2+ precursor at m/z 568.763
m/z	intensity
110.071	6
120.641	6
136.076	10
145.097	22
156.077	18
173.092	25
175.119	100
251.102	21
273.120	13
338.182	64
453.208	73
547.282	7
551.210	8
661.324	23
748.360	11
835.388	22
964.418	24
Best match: TAESSGGPSTSR 0.99
Modified residues: none
Chemical formula: C43H73N15O21
Calculated mass: 1135.5105 Da
Intensity explained: 47%
Protein match: General transcription and DNA repair factor IIH helicase/translocase subunit XPB (ERCC3, P19447)
Measured neutral mass: 1135.511 Da
Peak annotations:
a2: 145.097
b2: 173.092
y1: 175.119
y5: 547.282
y7: 661.324
y8: 748.360
y9: 835.388

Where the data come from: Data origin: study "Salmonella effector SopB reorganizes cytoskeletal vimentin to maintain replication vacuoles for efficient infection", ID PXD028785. The material is from Homo sapiens. Experimental condition: material: cell lysate; extract: anti-vimentin immunoprecipitation. Cleavage enzyme: trypsin. Instrument = Q Exactive HF; fragmentation = HCD.